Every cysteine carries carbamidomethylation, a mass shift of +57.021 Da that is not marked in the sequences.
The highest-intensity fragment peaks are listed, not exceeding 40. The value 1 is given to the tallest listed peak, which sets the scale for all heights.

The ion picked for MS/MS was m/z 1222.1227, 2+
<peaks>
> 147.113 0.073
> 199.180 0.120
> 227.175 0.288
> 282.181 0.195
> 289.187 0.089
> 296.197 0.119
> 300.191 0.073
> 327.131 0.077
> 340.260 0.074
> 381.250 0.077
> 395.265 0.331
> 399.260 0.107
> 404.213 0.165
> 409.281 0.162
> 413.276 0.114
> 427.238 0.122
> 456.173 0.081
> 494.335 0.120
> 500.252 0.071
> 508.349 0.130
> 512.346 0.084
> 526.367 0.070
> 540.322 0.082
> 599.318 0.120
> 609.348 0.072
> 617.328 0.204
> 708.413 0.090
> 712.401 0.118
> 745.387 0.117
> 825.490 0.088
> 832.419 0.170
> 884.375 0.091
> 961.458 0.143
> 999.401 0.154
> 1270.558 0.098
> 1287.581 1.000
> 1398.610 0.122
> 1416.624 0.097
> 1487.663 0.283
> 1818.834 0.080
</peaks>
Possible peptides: {"ILLSVVSMLAEPNDESGANVDAAK": "near certain, 99%"}
Formula: C104H175N27O38S; Error: -0.1 ppm; Matched intensity: 71%; Cleavages seen: 12 of 23; Order taken from the database: S4-L9, P12-D14, G17-A18, N19-V20
Peak labels:
147.11	y1
289.19	y3
404.21	y4
617.33	y6
745.39	y8
832.42	y9
961.46	y10
1287.58	y13
1416.62	y14
1487.66	y15
227.18	b2
340.26	b3
599.32	y6-H2O
1270.56	y13-NH3
1398.61	y14-H2O
409.28	b4-H2O
508.35	b5-H2O
825.49	b8-H2O
199.18	a2
282.18	LSV-H2O internal
300.19	LSV internal
327.13	PND internal
399.26	LSVV internal
413.28	LLSV internal
456.17	EPND internal

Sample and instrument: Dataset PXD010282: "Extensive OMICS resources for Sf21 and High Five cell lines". Species in the dataset: Spodoptera frugiperda and Trichoplusia ni. Sample conditions: strain: Sf21; material: cells; extract: tryptic peptides, high pH reversed-phase prefractionated; method: MaxQuant Andromeda peak list, HCD FTMS. Digestion enzyme: trypsin. Where isotope peaks gave a fragment's charge, it was converted to its singly charged m/z.